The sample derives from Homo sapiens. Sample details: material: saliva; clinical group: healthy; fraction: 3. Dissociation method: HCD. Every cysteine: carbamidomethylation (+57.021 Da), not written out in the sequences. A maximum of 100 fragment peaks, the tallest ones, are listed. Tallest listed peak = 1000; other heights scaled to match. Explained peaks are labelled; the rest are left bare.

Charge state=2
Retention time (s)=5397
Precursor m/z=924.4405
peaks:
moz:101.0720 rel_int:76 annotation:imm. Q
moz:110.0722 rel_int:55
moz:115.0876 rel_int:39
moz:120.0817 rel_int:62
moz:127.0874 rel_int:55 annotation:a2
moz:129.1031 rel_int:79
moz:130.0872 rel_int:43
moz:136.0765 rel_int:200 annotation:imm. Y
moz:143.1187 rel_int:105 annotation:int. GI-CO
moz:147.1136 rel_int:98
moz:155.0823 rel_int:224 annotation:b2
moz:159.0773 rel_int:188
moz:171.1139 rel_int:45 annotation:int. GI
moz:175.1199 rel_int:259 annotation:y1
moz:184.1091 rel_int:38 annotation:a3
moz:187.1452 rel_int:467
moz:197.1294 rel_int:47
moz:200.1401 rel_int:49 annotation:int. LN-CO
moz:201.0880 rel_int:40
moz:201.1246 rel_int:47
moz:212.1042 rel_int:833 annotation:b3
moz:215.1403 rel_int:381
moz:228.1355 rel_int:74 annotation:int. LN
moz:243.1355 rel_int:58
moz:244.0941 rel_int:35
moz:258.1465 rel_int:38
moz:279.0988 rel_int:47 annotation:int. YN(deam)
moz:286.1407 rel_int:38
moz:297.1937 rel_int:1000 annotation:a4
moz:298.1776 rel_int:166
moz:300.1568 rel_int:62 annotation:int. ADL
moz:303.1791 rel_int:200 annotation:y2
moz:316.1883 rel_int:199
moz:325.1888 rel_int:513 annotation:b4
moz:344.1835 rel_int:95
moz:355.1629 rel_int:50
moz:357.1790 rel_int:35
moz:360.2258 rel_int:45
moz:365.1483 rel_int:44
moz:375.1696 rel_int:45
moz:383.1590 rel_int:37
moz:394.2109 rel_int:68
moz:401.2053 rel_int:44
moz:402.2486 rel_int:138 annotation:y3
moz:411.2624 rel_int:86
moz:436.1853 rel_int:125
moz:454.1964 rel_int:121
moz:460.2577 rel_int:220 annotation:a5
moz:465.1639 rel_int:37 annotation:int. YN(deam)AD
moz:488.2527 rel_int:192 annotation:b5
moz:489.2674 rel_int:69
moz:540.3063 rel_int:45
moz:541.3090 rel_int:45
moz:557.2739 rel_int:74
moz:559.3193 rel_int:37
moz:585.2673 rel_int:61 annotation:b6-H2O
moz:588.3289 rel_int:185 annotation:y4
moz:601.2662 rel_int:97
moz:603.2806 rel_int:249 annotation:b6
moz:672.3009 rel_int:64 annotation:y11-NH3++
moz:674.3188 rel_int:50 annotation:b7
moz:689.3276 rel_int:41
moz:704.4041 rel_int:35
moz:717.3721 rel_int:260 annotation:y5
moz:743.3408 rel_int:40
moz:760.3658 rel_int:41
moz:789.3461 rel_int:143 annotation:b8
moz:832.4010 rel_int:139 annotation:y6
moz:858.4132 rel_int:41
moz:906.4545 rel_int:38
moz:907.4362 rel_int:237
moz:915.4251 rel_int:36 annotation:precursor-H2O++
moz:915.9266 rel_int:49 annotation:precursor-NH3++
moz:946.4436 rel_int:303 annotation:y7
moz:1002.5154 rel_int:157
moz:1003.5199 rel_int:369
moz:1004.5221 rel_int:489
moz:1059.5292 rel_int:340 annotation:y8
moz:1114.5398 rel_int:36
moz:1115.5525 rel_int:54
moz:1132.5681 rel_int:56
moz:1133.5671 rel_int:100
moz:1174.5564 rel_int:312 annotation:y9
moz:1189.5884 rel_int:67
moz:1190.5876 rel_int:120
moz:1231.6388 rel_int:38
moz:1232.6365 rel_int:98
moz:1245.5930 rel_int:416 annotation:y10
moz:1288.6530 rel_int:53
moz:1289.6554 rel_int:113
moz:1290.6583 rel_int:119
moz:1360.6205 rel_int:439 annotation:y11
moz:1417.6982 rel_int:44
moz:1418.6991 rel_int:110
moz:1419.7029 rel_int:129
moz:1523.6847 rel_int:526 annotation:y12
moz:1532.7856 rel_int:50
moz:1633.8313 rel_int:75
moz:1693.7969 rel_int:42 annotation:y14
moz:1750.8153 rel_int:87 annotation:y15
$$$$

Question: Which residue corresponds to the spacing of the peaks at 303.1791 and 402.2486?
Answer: Observed 99.0695, residue mass 99.0684, matched to valine (V).

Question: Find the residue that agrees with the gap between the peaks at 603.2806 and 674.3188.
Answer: Here the gap is 71.0382, a match for alanine (A) with its residue mass of 71.0371.

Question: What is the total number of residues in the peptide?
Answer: 16 amino acid residues.

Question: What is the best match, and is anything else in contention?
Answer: PGGIYN(deam)ADLNDEWVQR - firm, 99%